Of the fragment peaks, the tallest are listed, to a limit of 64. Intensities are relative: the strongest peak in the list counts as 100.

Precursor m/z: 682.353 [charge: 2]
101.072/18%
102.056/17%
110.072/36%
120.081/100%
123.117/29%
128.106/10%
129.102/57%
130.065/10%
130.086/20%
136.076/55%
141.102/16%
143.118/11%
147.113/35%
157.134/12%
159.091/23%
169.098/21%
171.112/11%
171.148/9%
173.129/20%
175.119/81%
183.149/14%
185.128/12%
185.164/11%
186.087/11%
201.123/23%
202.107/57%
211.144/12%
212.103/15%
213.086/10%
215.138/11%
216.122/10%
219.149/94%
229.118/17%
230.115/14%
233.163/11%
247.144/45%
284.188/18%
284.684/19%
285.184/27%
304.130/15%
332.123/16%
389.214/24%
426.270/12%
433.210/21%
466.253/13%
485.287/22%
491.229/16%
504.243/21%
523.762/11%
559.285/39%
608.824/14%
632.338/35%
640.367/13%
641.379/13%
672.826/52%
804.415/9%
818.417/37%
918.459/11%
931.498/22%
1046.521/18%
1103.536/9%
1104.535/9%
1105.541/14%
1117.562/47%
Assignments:
- 175.119: y1 +R
- 389.214: y3 +VD
- 504.243: y4 +D
- 632.338: y5 +K
- 818.417: y6 +W
- 931.498: y7 +L
- 466.253: y7(2+)
- 1046.521: y8 +D
- 523.762: y8(2+)
- 1117.562: y9 +A
- 559.285: y9(2+)
- 608.824: y10(2+) +V
- 247.144: b2 +FV
- 433.210: b4 +AD
- 219.149: a2
- 143.118: internal VA-CO
- 171.112: internal VA
- 201.123: internal DL-CO
- 229.118: internal DL
- 120.081: immonium F
- 159.091: immonium W
Likeliest peptide: FVADLWKDVDR (confident)
Backbone bonds with an ion: 9 of 10 | From protein: Myosin-11 (Myh11, O08638) | Location: 614-624

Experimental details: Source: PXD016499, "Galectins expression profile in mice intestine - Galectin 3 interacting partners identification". The sample was obtained from Mus musculus. Conditions of this sample: strain: C57BL/6; material: jejunum enterocytes. The proteins had been digested by trypsin. Fragmentation by HCD.